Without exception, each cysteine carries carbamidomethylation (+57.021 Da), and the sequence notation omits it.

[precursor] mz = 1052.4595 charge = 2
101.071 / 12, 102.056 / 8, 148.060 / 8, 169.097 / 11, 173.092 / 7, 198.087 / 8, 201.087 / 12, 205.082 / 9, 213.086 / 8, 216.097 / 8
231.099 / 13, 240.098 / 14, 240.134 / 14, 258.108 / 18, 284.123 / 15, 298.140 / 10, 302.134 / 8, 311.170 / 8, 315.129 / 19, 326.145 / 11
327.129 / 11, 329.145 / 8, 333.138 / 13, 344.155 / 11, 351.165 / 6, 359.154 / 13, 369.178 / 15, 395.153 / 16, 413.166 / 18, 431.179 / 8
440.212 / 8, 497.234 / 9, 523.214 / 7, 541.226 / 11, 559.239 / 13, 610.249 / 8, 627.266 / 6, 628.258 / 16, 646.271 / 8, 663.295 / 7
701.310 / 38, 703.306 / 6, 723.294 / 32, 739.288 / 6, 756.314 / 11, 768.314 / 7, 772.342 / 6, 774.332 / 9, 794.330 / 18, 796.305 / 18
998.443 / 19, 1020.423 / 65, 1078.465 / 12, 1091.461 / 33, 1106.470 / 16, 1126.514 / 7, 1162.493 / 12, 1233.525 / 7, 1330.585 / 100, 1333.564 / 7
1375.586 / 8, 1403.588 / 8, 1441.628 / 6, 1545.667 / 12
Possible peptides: none found

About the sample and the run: The digestion used trypsin. Run on Q Exactive HF, fragmented with HCD.